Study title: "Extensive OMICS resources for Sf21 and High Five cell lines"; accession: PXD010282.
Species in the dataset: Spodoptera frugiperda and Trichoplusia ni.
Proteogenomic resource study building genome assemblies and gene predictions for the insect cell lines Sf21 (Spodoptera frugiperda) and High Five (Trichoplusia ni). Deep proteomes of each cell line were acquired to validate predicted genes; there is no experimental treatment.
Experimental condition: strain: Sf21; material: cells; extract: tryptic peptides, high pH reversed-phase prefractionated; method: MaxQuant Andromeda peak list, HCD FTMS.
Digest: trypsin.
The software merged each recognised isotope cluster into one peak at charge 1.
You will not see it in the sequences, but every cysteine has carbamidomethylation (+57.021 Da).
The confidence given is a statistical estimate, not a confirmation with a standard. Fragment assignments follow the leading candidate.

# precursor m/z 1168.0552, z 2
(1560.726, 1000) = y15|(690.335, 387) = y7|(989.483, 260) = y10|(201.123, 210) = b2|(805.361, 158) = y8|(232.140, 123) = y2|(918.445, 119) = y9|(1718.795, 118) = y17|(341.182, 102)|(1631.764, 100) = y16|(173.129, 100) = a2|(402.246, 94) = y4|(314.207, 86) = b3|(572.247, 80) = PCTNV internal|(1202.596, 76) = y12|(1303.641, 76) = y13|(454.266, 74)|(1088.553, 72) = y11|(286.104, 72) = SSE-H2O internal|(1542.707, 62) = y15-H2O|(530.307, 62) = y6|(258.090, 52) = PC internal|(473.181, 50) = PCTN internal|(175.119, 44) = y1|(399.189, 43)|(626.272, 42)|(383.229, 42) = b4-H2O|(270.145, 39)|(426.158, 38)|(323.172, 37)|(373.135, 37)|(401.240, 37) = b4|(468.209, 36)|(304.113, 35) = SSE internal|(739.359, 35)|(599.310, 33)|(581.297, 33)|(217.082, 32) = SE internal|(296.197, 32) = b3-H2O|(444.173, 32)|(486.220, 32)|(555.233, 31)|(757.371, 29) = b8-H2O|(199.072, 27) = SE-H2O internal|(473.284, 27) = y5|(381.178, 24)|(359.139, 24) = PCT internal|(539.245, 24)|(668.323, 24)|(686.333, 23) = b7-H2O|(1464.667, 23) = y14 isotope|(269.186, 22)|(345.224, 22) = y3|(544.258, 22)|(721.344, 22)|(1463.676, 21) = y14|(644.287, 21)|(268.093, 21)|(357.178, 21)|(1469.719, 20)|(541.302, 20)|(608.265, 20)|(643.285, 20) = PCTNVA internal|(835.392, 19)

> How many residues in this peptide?
Residues: 23.

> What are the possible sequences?
SLLSSESAPCTNVALDCGAGIGR, firm

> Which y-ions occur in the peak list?
y1, y2, y3, y4, y5, y6, y7, y8, y9, y10, y11, y12, y13, y14, y15, y16 and y17.